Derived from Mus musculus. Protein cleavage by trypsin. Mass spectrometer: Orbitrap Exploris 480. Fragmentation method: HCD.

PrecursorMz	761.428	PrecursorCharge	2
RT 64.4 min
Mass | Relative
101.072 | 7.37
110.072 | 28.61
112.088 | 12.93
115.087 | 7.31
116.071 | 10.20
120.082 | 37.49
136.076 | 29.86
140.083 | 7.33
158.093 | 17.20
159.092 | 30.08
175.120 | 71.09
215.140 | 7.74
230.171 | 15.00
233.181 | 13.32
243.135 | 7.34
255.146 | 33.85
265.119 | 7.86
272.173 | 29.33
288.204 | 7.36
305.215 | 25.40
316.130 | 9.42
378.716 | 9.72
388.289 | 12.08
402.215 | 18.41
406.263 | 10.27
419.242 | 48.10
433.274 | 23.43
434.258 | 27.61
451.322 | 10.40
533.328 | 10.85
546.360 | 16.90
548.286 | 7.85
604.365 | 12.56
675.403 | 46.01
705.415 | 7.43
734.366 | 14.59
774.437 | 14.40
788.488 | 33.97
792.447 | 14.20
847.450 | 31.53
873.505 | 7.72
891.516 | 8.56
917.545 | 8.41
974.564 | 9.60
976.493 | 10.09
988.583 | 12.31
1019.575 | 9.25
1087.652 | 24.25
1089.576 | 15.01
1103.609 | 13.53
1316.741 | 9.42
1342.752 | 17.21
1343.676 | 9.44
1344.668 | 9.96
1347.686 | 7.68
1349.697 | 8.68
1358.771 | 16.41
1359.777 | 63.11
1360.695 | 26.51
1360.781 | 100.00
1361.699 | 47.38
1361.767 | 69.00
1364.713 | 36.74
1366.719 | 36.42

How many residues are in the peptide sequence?
Length: 9 residues.

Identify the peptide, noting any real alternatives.
  [TMTpro]-QLEIWEFPR (99%)

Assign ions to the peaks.
101.07 Imm-Q
112.09 Imm-R-NH3
120.08 Imm-F
158.09 y1-NH3+
159.09 Imm-W
175.12 y1+
255.15 y2-NH3+
272.17 y2+
305.22 tag ion
402.22 y3-NH3+
419.24 y3+
433.27 b1+
546.36 b2+
548.29 y4+
675.40 b3+
734.37 y5+
788.49 b4+
847.45 y6+
974.56 b5+
976.49 y7+
1089.58 y8+
1103.61 b6+
Likely interfering peptide: [TMTpro]-EVATSVQLTLR, charge 2, m/z 760.96; its peaks: y2+ 288.20, b2+ 533.33, b3+ 604.37, b4+ 705.42, b5+ 792.45, b6+ 891.52, y8+ 917.55, y9+ 988.58, b7+ 1019.58, y10+ 1087.65